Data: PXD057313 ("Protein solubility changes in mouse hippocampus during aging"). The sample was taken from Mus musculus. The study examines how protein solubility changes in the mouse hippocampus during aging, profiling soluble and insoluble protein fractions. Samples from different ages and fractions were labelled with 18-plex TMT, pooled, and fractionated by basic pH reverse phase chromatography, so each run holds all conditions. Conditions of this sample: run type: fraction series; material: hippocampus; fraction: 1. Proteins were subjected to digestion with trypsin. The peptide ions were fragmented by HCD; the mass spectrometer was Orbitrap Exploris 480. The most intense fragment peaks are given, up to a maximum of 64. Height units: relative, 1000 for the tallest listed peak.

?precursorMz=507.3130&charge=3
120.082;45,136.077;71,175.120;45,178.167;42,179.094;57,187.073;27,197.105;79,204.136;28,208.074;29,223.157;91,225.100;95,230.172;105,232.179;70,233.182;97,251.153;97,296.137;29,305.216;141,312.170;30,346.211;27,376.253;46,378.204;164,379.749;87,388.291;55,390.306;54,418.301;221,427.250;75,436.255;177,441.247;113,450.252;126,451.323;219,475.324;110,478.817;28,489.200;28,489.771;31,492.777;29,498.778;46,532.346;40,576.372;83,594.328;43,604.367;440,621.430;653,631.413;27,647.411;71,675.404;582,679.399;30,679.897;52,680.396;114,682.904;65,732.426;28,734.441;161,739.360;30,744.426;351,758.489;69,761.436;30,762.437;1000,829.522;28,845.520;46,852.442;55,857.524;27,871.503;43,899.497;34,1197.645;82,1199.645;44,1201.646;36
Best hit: [TMTpro]-LGEASHLGK[TMTpro] (0.99)
Modifications: a TMTpro tag on the N-terminus and a TMTpro tag on K9
Error: +10.3 ppm
Share of listed intensity explained: 71%
Bonds covered: 7 of 8
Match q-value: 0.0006
Precursor neutral mass: 1518.917 Da
Fragment matches: 451.323 y1, 621.430 y3, 758.489 y4, 379.749 y4 2+, 845.520 y5, 418.301 b1, 475.324 b2, 604.367 b3, 675.404 b4, 762.437 b5, 899.497 b6, 450.252 b6 2+, 744.426 b5-H2O, 441.247 b6-H2O 2+, 390.306 a1, 576.372 a3, 647.411 a4, 734.441 a5, 871.503 a6, 187.073 internal GE, 197.105 internal SH-CO, 223.157 internal HL-CO, 225.100 internal SH, 251.153 internal HL, 296.137 internal ASH, 305.216 whole tag